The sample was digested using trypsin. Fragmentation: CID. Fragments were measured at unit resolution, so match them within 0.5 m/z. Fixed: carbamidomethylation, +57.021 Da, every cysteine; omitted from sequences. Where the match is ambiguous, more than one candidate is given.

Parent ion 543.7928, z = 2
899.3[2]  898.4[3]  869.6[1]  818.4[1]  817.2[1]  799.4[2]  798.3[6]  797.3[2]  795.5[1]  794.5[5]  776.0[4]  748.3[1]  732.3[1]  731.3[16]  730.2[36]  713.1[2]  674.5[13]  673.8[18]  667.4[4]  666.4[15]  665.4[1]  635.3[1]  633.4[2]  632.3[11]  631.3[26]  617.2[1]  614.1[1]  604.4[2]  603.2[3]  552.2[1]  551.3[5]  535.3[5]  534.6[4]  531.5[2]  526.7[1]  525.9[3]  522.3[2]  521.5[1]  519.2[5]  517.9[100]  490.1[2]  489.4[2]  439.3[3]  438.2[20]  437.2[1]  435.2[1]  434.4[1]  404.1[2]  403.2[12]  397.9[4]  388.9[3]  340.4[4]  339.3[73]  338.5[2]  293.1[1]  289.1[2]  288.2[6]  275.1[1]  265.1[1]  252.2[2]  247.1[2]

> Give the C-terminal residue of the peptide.
Lysine [K].

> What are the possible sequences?
EYQDLVSVK(+6.02) 99%

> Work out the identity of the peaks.
mz,ion
339.3,y(3)
438.2,y(4)
551.3,y(5)
666.4,y(6)
794.5,y(7)
403.2,b(3)-H2O
519.2,b(4)-NH3
631.3,b(5)-H2O
730.2,b(6)-H2O
439.3,y(4) 13C
552.2,y(5) 13C
632.3,b(5)-H2O 13C
667.4,y(6) 13C
795.5,y(7) 13C